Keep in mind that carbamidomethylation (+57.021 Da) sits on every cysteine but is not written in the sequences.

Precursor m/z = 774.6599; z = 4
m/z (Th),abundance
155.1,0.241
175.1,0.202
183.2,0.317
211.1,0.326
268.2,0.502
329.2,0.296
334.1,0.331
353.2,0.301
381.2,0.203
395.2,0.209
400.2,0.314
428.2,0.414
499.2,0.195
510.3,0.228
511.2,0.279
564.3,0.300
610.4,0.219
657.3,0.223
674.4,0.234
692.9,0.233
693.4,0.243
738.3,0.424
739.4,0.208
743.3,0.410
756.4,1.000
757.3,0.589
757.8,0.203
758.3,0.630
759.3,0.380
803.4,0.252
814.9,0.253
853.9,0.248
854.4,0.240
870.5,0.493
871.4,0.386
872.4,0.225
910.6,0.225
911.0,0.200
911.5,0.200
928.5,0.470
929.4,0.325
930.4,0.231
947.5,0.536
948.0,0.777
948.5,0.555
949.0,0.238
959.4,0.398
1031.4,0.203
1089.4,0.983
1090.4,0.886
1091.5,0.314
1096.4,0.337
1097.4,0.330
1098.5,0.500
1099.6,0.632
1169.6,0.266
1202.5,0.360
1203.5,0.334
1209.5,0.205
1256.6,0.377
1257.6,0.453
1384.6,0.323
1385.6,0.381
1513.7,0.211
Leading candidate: KPTGDGTVFADIPGLIEGASAGLGLGHEFLR
Match confidence: 99%
Theoretical neutral mass: 3094.6087 Da | Bonds covered: 17 of 30 | Precursor neutral mass: 3094.610 Da
Labelled peaks:
  175.1 y1
  564.3 y4
  758.3 y6
  871.4 y7
  928.5 y8
  1098.5 y10
  1169.6 y11
  1256.6 y12
  1384.6 y14
  692.9 y14^2
  1513.7 y15
  757.8 y15^2
  870.5 y17^2
  948.0 y19^2
  1385.6 y28^2
  499.2 b5
  657.3 b7
  329.2 b7^2
  756.4 b8
  1089.4 b11
  1202.5 b12
  854.4 y7-NH3
  738.3 b8-H2O
  1257.6 b27-H2O^2
  739.4 b8-H2O isotope
  759.3 y6 isotope
  872.4 y7 isotope
  929.4 y8 isotope
  1203.5 b12 isotope

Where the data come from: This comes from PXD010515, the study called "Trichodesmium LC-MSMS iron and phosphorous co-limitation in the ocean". This sample is of Trichodesmium erythraeum IMS101 origin. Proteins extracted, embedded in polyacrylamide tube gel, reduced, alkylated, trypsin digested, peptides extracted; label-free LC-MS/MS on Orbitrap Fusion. Recorded for this sample: strain: IMS101. Protein digestion was performed with trypsin. Spectrometer: Orbitrap Fusion. Low-resolution MS/MS; allow 0.5 m/z on fragment masses.